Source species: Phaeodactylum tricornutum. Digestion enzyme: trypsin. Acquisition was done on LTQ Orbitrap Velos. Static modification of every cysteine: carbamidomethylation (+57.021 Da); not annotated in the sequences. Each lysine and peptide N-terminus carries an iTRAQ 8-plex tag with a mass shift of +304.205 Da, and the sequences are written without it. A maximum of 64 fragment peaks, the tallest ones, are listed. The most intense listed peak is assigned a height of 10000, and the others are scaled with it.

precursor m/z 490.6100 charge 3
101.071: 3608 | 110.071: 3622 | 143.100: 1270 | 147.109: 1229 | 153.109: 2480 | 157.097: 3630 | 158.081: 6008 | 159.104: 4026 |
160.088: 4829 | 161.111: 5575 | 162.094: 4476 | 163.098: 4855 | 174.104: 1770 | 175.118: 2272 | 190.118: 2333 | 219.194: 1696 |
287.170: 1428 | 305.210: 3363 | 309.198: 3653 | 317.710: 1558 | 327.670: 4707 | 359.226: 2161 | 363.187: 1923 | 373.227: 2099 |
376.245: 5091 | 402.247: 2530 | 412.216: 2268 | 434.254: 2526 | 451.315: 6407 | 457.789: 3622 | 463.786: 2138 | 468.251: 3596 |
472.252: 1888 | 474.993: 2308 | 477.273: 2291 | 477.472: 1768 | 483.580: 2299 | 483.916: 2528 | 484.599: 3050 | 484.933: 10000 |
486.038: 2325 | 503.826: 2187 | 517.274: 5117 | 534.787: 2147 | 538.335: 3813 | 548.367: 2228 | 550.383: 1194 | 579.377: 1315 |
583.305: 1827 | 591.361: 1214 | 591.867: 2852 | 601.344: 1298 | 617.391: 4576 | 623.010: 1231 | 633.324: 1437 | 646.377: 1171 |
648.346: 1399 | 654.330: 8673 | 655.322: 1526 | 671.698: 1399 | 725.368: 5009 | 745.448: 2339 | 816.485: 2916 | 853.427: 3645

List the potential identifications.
{"ALQQAHDGGIR": "99%"}

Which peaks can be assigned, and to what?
{"175.118": "y1 +R", "402.247": "y4 +GGI", "517.274": "y5 +D", "654.330": "y6 +H", "327.670": "y6²⁺", "725.368": "y7 +A", "363.187": "y7²⁺", "853.427": "y8 +Q", "376.245": "b1 +A", "617.391": "b3 +LQ", "745.448": "b4 +Q", "816.485": "b5 +A", "477.273": "b6²⁺ +H", "534.787": "b7²⁺ +D", "648.346": "b10²⁺ +GGI", "583.305": "b9-NH3²⁺", "484.599": "prec-H2O³⁺", "484.933": "prec-NH3³⁺", "101.071": "imm Q", "110.071": "imm H", "305.210": "cleaved tag"}

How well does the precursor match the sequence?
Theoretical m/z 490.6091; mass error +1.9 ppm.

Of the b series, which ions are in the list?
b1, b3, b4, b5, b6, b7 and b10.